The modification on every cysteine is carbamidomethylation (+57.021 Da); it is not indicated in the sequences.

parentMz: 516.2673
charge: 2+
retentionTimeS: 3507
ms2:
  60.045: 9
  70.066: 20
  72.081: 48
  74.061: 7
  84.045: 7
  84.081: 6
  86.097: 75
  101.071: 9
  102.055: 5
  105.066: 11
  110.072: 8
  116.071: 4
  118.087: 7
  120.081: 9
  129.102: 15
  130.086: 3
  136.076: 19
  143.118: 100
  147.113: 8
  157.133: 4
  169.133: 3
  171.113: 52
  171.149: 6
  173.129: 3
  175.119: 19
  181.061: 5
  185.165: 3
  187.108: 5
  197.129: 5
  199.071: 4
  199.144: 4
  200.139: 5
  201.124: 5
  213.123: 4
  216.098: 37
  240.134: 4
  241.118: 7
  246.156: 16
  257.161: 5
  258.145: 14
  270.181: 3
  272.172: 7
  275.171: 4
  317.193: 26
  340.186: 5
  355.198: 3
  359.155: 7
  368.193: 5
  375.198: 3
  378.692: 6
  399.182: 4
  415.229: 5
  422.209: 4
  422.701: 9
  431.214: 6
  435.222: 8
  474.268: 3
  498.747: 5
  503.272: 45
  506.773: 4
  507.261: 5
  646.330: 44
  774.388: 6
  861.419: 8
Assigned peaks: y(1) = 175.119; y(2) = 272.172; y(5) = 646.330; y(7) = 774.388; b(2) = 258.145; b(2)-H2O = 240.134; b(2)-NH3 = 241.118; b(4)-H2O = 368.193; prec-H2O^2 = 507.261; P immonium = 70.066; V immonium = 72.081; E-H2O immonium = 84.045; K-NH3 immonium = 84.081; Q immonium = 101.071; E immonium = 102.055
Rank 1: KEAGVQM(ox)PR, strong, 95%
Modifications: oxidation on M7
Elemental formula: C42H74N14O14S
Precursor error: -2.8 ppm
Cleavages seen: 4 of 8
Residues the ladder does not order: K1-E2, A3-G4, V5-M7

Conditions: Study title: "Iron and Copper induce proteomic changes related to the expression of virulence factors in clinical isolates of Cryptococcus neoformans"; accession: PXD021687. Sample: Cryptococcus neoformans VNI. Recorded for this sample: strain: clinical isolate 2807 (VNI); material: cytoplasmic protein extract of yeast cells; medium: minimal medium. Peptides were generated by digestion with trypsin. Spectrometer: Q Exactive HF.